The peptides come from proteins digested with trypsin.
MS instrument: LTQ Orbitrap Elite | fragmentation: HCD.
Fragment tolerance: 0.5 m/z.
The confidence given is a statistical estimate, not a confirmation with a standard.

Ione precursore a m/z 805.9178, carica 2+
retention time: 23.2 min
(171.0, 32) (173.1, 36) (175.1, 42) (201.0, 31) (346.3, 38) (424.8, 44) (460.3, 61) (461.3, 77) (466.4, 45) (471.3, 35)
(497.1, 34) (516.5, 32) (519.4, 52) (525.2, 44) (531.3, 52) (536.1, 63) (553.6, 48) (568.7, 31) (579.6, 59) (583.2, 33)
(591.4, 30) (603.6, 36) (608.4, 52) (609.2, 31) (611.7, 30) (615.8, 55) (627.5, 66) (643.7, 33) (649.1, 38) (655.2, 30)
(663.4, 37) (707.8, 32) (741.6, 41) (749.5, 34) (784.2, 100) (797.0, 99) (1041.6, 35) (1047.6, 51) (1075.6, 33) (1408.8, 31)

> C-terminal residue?
Arginine (R).

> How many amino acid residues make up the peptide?
Length: 13 residues.

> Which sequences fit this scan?
TVNRVYENVPTYR (99%)

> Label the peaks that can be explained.
175.1 y1; 536.1 y4; 749.5 y6; 1041.6 y8; 649.1 y10++; 201.0 b2; 471.3 b4; 1075.6 b9; 173.1 a2; 797.0 parent-H2O++

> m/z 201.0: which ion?
Peak at m/z 201.0, assigned b2: the first 2 residues (TV), charge 1+.

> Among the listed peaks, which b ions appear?
b2, b4 and b9.